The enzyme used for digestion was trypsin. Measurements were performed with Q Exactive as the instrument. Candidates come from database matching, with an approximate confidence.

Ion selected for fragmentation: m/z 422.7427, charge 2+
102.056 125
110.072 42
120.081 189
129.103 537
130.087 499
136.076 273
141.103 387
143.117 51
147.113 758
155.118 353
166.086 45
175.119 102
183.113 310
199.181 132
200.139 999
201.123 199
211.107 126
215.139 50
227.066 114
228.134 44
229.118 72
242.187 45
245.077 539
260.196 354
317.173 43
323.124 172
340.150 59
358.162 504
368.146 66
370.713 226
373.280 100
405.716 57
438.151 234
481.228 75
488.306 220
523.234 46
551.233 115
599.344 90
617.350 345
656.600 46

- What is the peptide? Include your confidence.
  NIEDLIK
Est. probability: 0.98
Competing matches: none found

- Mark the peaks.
    147.113 y1+
  260.196 y2+
  373.280 y3+
  488.306 y4+
  617.350 y5+
  228.134 b2+
  129.103 y1-H2O+
  130.087 y1-NH3+
  242.187 y2-H2O+
  599.344 y5-H2O+
  211.107 b2-NH3+
  340.150 b3-NH3+
  200.139 a2+
  201.123 int(DL-CO)
  227.066 int(ED-H2O)
  229.118 int(DL)
  245.077 int(ED)
  358.162 int(IED)
  102.056 E immonium

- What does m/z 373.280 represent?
  m/z 373.280 = y3+; the last 3 residues (LIK), charge 1+.

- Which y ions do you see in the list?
  y1, y2, y3, y4 and y5.

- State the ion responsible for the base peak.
  That's a2+ at m/z 200.139, in other words the first 2 residues (NI), charge 1+, minus CO.